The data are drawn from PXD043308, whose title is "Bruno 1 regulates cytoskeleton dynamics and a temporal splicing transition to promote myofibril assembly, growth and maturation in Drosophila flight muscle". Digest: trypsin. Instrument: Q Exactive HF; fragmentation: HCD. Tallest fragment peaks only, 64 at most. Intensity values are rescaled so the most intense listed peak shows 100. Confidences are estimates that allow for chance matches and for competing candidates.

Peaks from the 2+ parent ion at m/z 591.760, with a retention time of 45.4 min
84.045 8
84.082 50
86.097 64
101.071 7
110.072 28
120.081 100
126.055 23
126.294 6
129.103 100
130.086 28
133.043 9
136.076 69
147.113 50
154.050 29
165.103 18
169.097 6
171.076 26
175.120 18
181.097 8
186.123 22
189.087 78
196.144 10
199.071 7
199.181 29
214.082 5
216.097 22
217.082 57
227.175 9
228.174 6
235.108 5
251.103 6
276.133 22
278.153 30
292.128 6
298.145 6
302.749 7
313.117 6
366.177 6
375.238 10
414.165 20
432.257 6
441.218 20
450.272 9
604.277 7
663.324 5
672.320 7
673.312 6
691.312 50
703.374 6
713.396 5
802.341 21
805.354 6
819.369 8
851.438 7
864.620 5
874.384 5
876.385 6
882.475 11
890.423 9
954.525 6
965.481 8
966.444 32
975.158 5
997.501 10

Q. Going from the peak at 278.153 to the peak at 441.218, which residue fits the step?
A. The match is tyrosine (Y): gap 163.065, residue mass 163.063.

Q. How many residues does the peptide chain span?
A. 9 residues long.

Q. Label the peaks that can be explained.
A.
ion	m/z
y1	147.113
y2	278.153
y3	441.218
y4	604.277
y5	691.312
y6	819.369
y7	966.444
b2	217.082
y1-H2O	129.103
y1-NH3	130.086
y6-NH3	802.341
b2-H2O	199.071
a2	189.087
QS internal	216.097
SY internal	251.103
FQ internal	276.133
SYY internal	414.165
imm(E-H2O)	84.045
imm(K-NH3)	84.082
imm(Q)	101.071
imm(F)	120.081
imm(Y)	136.076

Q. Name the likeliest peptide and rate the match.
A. SEFQSYYMK (prob. 0.99)

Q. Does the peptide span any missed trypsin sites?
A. None.

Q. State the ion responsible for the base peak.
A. Peak at m/z 120.081, assigned imm(F): the immonium ion of phenylalanine.